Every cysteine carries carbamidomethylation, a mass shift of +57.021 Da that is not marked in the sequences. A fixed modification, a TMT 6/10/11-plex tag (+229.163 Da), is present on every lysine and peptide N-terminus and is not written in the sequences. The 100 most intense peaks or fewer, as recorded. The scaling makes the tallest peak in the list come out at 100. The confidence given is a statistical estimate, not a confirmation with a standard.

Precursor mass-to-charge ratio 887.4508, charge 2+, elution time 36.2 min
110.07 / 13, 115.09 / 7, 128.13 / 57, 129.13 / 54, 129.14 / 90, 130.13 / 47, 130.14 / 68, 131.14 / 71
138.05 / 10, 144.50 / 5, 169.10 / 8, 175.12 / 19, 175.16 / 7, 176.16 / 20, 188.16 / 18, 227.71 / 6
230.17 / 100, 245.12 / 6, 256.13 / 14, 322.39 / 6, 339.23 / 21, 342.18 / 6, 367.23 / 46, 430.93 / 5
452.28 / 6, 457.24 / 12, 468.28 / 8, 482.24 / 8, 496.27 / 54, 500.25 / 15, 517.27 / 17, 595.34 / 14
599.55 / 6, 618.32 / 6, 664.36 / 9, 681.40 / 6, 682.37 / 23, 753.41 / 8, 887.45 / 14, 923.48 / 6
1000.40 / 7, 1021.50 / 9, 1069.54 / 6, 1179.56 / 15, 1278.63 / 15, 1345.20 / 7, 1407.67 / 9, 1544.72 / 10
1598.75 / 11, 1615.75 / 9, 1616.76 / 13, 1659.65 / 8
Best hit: HEVSASTQSTPASSR - 99%
Modifications: only the fixed ones; Chemical formula: C69[13C]4H121N22[15N]O28; Precursor error: +0.8 ppm; Intensity explained: 81%; Bonds covered: 9 of 14; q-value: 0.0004; From protein: Spectrin beta chain, non-erythrocytic 1 (SPTBN1, Q01082); Location: 2311-2325; Protein's organism: Homo sapiens; Measured neutral mass: 1772.887 Da
Explained peaks:
110.07 → Imm-H
128.13 → tag reporter
129.13 → tag reporter
129.14 → tag reporter
130.13 → tag reporter
130.14 → tag reporter
131.14 → tag reporter
169.10 → internal PA
175.12 → y(1)
230.17 → cleaved tag
245.12 → y(2)-NH3
256.13 → internal PAS
339.23 → a(1)
367.23 → b(1)
468.28 → a(2)
496.27 → b(2)
500.25 → y(5)-NH3
517.27 → y(5)
595.34 → b(3)
618.32 → y(6)
664.36 → b(4)-H2O
682.37 → b(4)
753.41 → b(5)
887.45 → p²⁺
923.48 → b(7)-H2O
1021.50 → y(10)
1069.54 → b(8)
1179.56 → y(12)
1278.63 → y(13)
1407.67 → y(14)

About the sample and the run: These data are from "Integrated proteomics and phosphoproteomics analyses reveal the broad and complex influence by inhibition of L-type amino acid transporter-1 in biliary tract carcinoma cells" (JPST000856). Organism of origin: Homo sapiens. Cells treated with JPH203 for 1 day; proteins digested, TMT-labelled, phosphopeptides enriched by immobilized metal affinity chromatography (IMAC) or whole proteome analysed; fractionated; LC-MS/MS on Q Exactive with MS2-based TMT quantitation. Sample details: strain: KKU-213; material: biliary tract cancer cells; extract: whole proteome. Digested with trypsin. MS instrument: Q Exactive.